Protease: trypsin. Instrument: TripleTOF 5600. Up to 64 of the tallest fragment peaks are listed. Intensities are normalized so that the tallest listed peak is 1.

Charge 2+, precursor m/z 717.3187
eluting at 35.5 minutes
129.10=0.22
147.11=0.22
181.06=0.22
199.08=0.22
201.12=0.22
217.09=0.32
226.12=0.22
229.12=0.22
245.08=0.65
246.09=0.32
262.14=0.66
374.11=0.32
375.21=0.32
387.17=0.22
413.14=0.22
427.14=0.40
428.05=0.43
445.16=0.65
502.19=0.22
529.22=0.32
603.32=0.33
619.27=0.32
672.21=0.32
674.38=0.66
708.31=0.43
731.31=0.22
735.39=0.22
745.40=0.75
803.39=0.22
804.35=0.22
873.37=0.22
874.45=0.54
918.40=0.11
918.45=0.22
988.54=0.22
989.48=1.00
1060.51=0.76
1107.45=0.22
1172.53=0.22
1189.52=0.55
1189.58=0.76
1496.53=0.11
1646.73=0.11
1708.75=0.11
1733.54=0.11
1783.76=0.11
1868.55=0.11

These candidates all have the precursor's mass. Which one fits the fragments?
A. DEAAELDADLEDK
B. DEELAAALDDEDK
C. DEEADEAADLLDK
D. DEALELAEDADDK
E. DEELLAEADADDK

Option C. Counting the matched b and y ions gives 5 for A, 5 for B, 11 for C, 4 for D and 5 for E.

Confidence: 99%
Annotated peaks:
147.11  y1
245.08  b2
262.14  y2
427.14  b4-H2O
445.16  b4
603.32  y5
674.38  y6
708.31  parent-H2O++
745.40  y7
874.45  y8
989.48  y9
1060.51  y10
1172.53  y11-NH3
1189.58  y11